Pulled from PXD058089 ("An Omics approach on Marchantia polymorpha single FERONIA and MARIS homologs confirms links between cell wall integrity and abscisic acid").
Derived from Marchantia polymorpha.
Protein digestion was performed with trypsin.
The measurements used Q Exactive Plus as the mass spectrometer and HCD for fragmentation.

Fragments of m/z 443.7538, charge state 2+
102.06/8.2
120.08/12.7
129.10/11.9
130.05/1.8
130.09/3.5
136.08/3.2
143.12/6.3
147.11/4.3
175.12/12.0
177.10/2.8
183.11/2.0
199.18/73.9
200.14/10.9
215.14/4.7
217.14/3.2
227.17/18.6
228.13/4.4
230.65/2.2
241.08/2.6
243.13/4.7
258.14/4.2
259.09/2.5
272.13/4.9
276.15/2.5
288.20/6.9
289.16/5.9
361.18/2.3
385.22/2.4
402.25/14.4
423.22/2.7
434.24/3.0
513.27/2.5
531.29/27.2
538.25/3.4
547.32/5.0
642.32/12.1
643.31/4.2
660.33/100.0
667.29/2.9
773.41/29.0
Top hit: LLEELNR
Assignment confidence: 0.50
Lower-ranked matches: IIEELNR - 0.50
These differ only by I and L, which have the same mass.
Ions assigned (top candidate):
- y5, 660.33
- a2, 199.18
- y6, 773.41
- y4, 531.29
- b2, 227.17
- y3, 402.25
- y5-H2O, 642.32
- y1, 175.12
- internal-LN-CO, 200.14
- imm. E, 102.06
- y2, 289.16
- y2-NH3, 272.13
- internal-LE-CO, 215.14
- internal-LE, 243.13
- internal-LN, 228.13
- y5-NH3, 643.31
- internal-EE-H2O, 241.08
- y4-H2O, 513.27
- internal-EE, 259.09
- y3-NH3, 385.22